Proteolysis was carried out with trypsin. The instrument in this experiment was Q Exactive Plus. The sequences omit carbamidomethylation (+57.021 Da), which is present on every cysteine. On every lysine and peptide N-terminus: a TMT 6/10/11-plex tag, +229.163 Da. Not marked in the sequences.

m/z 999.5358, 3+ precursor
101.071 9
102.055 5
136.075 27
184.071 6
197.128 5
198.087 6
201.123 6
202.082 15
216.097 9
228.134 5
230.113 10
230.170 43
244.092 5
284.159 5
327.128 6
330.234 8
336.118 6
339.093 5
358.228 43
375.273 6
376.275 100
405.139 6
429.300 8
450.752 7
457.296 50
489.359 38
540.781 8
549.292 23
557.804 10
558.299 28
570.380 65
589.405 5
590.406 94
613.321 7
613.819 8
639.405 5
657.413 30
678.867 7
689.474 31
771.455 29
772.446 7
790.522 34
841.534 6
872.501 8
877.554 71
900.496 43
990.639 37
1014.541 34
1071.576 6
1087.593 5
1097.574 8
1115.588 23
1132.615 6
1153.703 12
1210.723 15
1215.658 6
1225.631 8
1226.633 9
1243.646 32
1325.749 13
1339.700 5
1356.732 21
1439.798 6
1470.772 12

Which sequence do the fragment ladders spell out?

Neutral precursor mass: 2995.586 Da, from m/z 999.5358 at charge 3+.

Series: y; read from: C-terminus; start: water plus a proton (19.018):
y1 376.275: +357.257 = K(+229.16)
y2 489.359: +113.084 = L/I
y3 590.406: +101.047 = T
y4 689.474: +99.068 = V
y5 790.522: +101.048 = T
y6 877.554: +87.032 = S
y7 990.639: +113.085 = L/I
y8 1153.703: +163.064 = Y
y9 1210.723: +57.020 = G
y10 1325.749: +115.026 = tentatively D
y11 1439.798: +114.049 = N
The gap from the last y ion to the whole peptide (MH+) is 1556.79, which corresponds to an unassigned stretch

b-ion series, N-terminus onward, starting at 1.007 (a proton):
b1 358.228: +357.221 = Q with the terminal +229.16
b2 457.296: +99.068 = V
b3 570.380: +113.084 = L/I
b4 657.413: +87.033 = S
b5 771.455: +114.042 = N
b6 900.496: +129.041 = E
b7 1014.541: +114.045 = N
b8 1115.588: +101.047 = T
b9 1243.646: +128.058 = Q
b10 1356.732: +113.086 = L/I
b11 1470.772: +114.040 = N

Across the two ladders, b 1470.772 to the complement of y 1439.798: 87.03 = S

Sequence with mass gaps: QVLSNENTQLNSN[gap 115.026]GYLSTVTLK. Leu and Ile weigh the same, so both are written L.

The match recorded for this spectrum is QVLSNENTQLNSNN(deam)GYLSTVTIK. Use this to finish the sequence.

The gap of 115.026 is N(deam), calculated 115.027.
The peptide's calculated mass is 2995.587 Da.

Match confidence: probable
Marked peaks:
101.071  Imm-Q
102.055  Imm-E
136.075  Imm-Y
184.071  internal-SN-H2O
198.087  internal-NT-H2O
201.123  internal-LS
202.082  internal-SN
216.097  internal-NT
228.134  internal-LN
230.113  internal-TQ
230.170  whole tag
244.092  internal-NE
330.234  a1+
336.118  internal-N(deam)GY
358.228  b1+
376.275  y1+
429.300  a2+
457.296  b2+
489.359  y2+
570.380  b3+
590.406  y3+
639.405  b4-H2O+
657.413  b4+
689.474  y4+
771.455  b5+
790.522  y5+
872.501  a6+
877.554  y6+
900.496  b6+
990.639  y7+
1014.541  b7+
1087.593  a8+
1097.574  b8-H2O+
1115.588  b8+
1153.703  y8+
1210.723  y9+
1215.658  a9+
1225.631  b9-H2O+
1226.633  b9-H2O+ M+1
1243.646  b9+
1325.749  y10+
1339.700  b10-NH3+
1356.732  b10+
1439.798  y11+
1470.772  b11+